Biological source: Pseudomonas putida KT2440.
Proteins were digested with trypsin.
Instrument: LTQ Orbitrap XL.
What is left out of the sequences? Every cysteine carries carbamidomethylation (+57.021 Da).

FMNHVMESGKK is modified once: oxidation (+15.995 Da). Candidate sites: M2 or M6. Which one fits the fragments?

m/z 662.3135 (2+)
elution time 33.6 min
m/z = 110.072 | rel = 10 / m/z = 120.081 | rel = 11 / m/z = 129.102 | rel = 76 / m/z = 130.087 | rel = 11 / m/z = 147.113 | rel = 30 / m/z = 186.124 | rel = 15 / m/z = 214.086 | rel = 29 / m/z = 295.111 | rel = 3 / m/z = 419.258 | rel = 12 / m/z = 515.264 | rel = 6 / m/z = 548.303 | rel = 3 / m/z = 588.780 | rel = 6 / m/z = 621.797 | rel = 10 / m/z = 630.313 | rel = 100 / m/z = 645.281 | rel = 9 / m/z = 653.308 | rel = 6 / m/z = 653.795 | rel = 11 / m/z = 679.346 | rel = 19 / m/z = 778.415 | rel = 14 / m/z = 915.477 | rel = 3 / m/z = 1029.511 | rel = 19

The site is M2, that is, FM(ox)NHVMESGKK. Checked against y6 at 679.346, y7 at 778.415 and y9 at 1029.511: M2 fits, no fit for M6.

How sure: 0.99
What each peak is: 630.313 -> precursor-CH4SO(2+); 129.102 -> y1-H2O; 147.113 -> y1; 679.346 -> y6; 1029.511 -> y9; 186.124 -> int. GK; 778.415 -> y7; 419.258 -> y4; 653.795 -> precursor-NH3(2+); 130.087 -> y1-NH3; 120.081 -> immonium F; 110.072 -> immonium H; 645.281 -> b5; 588.780 -> y10(2+); 653.308 -> precursor-H2O(2+); 515.264 -> y9(2+); 295.111 -> b2; 915.477 -> y8; 548.303 -> y5